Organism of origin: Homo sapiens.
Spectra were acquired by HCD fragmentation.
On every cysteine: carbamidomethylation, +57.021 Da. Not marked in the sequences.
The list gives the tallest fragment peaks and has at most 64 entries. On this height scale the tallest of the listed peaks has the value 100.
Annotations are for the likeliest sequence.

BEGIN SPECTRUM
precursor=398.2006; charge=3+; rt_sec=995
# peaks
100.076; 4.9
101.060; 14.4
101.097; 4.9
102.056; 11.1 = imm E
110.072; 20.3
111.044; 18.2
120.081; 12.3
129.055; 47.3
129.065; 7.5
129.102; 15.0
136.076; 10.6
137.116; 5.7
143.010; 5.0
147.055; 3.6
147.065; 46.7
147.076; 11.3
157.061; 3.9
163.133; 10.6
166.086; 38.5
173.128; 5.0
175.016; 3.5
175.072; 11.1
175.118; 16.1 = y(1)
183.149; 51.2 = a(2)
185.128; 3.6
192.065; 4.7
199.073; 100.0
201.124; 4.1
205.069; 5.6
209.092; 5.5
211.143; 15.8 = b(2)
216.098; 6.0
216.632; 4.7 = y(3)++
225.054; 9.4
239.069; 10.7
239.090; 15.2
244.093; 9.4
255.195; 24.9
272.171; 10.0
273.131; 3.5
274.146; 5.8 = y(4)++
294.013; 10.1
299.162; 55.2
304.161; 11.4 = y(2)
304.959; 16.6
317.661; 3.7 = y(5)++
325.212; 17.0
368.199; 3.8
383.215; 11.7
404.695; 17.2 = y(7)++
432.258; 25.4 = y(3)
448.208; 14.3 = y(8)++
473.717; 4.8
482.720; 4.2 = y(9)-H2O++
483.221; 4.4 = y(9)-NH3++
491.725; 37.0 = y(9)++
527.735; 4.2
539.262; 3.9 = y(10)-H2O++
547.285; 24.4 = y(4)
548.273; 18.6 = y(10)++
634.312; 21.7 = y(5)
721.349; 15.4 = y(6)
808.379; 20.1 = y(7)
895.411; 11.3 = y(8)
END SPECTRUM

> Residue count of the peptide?
Peptide length = 11 residues.

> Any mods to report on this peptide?
Yes (deamidation on N8).

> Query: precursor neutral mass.
The expression (m/z − 1.00728) × 3 evaluates to 1191.580 Da.

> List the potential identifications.
PLSSSSSN(+0.98)KER
Reliability: 99%
Could also be: none in contention